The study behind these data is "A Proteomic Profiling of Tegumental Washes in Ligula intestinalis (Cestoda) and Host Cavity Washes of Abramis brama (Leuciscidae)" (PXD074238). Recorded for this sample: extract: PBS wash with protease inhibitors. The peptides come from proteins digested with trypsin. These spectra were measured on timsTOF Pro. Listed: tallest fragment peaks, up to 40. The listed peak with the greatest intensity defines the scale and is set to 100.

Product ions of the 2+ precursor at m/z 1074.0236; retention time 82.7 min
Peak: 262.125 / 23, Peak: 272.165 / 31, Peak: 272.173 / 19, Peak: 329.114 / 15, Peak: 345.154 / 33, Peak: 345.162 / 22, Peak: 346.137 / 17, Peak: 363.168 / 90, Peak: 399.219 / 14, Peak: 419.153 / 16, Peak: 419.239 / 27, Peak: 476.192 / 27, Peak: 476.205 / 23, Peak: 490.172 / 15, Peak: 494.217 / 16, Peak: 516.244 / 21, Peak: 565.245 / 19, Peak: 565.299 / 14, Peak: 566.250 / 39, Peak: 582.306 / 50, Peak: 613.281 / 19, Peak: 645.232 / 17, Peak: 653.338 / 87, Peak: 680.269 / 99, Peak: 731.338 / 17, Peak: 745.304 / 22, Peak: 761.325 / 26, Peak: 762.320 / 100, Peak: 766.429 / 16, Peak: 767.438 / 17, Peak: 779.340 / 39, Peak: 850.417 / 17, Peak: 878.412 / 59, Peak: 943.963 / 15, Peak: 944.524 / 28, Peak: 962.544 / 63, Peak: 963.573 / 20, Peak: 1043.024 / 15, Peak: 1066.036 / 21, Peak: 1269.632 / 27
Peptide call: no confident match
Precursor neutral mass: 2146.033 Da